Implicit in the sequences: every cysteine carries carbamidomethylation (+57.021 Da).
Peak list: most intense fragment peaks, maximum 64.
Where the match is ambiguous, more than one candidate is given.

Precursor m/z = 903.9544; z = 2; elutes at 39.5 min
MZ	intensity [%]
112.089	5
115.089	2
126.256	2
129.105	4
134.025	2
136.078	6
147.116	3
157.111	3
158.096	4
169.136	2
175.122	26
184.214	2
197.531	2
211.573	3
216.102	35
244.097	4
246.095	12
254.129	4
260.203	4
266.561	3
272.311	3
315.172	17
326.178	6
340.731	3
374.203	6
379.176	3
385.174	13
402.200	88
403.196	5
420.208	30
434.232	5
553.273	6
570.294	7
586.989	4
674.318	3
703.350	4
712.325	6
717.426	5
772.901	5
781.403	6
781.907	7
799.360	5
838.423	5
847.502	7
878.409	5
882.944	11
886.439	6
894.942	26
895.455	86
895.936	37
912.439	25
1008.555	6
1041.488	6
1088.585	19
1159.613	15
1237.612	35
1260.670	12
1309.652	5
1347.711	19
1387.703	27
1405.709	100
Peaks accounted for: 1405.709 [y12], 402.200 [b3], 895.455 [b8], 1237.612 [y10], 1387.703 [y12-H2O], 894.942 [prec-H2O^2], 175.122 [y1], 912.439 [y7], 246.095 [b2], 781.907 [y13^2+i], 1041.488 [y8], 781.403 [y13^2], 374.203 [a3], 136.078 [imm. Y], 712.325 [y5], 838.423 [y14^2], 772.901 [y13-NH3^2], 878.409 [b8-NH3], 703.350 [y12^2]
Peptide: MNRPAPVEVTYKN[Deamidated]MR [95%]
PTMs: deamidation on N13 | Error: +1.4 ppm | Matched intensity: 59% | Protein: Protein tyrosine phosphatase type IVA 1 (PTP4A1, Q93096) | Precursor neutral mass: 1805.894 Da

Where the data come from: Organism(s): Homo sapiens. The proteins were cleaved with trypsin. The technique used to fragment the peptides was HCD.